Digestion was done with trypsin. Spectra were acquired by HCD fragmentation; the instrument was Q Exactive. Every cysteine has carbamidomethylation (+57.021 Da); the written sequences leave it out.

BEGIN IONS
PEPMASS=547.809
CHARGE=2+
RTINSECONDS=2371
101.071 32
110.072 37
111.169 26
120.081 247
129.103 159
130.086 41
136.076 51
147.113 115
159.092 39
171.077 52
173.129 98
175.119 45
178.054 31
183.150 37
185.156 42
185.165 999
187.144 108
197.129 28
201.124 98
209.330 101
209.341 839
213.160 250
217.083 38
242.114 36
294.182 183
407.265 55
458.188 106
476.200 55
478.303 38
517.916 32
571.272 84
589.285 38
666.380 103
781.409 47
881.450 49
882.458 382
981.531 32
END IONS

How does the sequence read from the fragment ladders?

The precursor sits at m/z 547.809 with charge 2+, so the neutral mass is 1093.603 Da.

y fragments, read from the C-terminus, starting with one water and one proton (19.018):
y1 147.113: +128.095 = K
y2 294.182: +147.069 = F
y3 407.265: +113.083 = L/I
y4 478.303: +71.038 = A
y6 666.380: +188.077 = a gap that may be G + M, or S + T (this step gives no order)
y7 781.409: +115.029 = a mass that would fit D
y8 882.458: +101.049 = T
y9 981.531: +99.073 = V
Beyond the last y ion, up to the whole peptide (MH+): 113.08 = L/I

Combined: LVT[115.029][188.077]ALFK. These steps give only the mass of each gap. L is written for L/I.

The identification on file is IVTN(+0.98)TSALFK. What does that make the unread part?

Gap 115.029 -> N(+0.98) (115.027)
Gap 188.077 -> TS (188.080)
The whole peptide comes to 1093.602 Da, against 1093.603 measured.

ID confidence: high, 99%
Explained peaks: imm F at 120.08 | y1-H2O at 129.10 | y1-NH3 at 130.09 | y1 at 147.11 | internal-VT-CO at 173.13 | a2 at 185.17 | internal-VT at 201.12 | b2 at 213.16 | internal-TN(+0.98) at 217.08 | y2 at 294.18 | y3 at 407.27 | y4 at 478.30 | y6 at 666.38 | y7 at 781.41 | y8 at 882.46 | y9 at 981.53